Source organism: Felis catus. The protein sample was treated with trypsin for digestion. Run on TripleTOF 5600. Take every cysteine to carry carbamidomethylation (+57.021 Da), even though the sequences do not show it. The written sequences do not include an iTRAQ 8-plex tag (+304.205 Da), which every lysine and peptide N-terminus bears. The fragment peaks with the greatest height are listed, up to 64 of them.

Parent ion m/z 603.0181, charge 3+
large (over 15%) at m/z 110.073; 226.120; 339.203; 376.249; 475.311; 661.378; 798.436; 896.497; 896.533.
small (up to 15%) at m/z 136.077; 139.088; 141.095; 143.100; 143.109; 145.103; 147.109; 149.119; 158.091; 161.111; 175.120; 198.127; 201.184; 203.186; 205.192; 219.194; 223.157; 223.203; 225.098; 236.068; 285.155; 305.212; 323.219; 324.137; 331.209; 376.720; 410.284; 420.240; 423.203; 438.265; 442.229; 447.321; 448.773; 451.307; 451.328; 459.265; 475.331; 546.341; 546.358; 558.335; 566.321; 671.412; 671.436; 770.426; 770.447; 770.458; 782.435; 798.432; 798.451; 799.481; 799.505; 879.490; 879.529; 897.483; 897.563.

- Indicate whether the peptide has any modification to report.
  Modifications to report: none.

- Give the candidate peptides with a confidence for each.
  AVADHIPQLVQGVR (99%)

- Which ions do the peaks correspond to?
  immonium H at 110.073, y1-NH3 at 158.091, y1 at 175.120, internal-PQ at 226.120, internal-VQG at 285.155, cleaved tag at 305.212, y3 at 331.209, internal-IPQ at 339.203, b1 at 376.249, a2 at 447.321, y8^2+ at 448.773, y4 at 459.265, b2 at 475.311, b3 at 546.358, y5 at 558.335, b4 at 661.378, y6 at 671.412, a5 at 770.447, b5 at 798.436, y7 at 799.481, y8-NH3 at 879.490, y8 at 896.533